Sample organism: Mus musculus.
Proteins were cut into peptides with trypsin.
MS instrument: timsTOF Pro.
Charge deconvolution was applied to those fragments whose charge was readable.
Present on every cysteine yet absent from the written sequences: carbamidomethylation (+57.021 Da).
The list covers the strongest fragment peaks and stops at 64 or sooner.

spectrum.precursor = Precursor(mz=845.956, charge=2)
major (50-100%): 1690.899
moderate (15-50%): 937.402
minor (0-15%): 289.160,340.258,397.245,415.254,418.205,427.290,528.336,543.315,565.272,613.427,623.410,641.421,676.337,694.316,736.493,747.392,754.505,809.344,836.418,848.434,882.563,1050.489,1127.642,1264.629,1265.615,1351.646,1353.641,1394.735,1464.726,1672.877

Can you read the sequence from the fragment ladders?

Neutral precursor mass: 1689.897 Da, from m/z 845.956 at charge 2+.

We read the y series from the C-terminus, starting from water plus a proton (19.018):
y2 289.160: +270.142 = perhaps N + R (order unknown)
y3 418.205: +129.045 = E
y4 565.272: +147.067 = F
y5 694.316: +129.044 = E
y6 809.344: +115.028 = D
y7 937.402: +128.058 = Q
y8 1050.489: +113.087 = L/I
y? 1264.629: +214.140 = perhaps L/I + T (order unknown)
y? 1351.646: +87.017 = S
y? 1464.726: +113.080 = L/I
From the last y ion to the intact peptide (MH+): 226.18 = maybe L/I + L/I

From a start of one proton (1.007), the b ions read from the N-terminal end:
b? 340.258: +339.251 = an unresolved gap
b? 427.290: +87.032 = S
b? 641.421: +214.131 = perhaps L/I + T (order unknown)
b? 754.505: +113.084 = L/I
b? 882.563: +128.058 = Q

The steps fix [226.18]LS[214.131]LQDEFE[270.142], where a mass stands for residues that they leave open. L = Leu or Ile.

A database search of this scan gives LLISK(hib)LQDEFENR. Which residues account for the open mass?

Gap 226.18 -> LL (226.168)
Gap 214.131 -> K(hib) (214.132)
Gap 270.142 -> NR (270.144)
Whole peptide: calculated 1689.894 Da, measured 1689.897.

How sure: strong, 90%
Explained peaks: 289.160 (y2 +NR); 418.205 (y3 +E); 565.272 (y4 +F); 694.316 (y5 +E); 809.344 (y6 +D); 937.402 (y7 +Q); 1050.489 (y8 +L); 1264.629 (y9 +K(hib)); 1351.646 (y10 +S); 676.337 (y10(2+)); 1464.726 (y11 +I); 340.258 (b3 +LLI); 427.290 (b4 +S); 641.421 (b5 +K(hib)); 754.505 (b6 +L); 882.563 (b7 +Q); 623.410 (b5-H2O); 736.493 (b6-H2O); 613.427 (a5); 1690.899 (prec); 397.245 (internal ISK(hib)-H2O); 415.254 (internal ISK(hib)); 528.336 (internal LISK(hib)); 543.315 (internal SK(hib)LQ)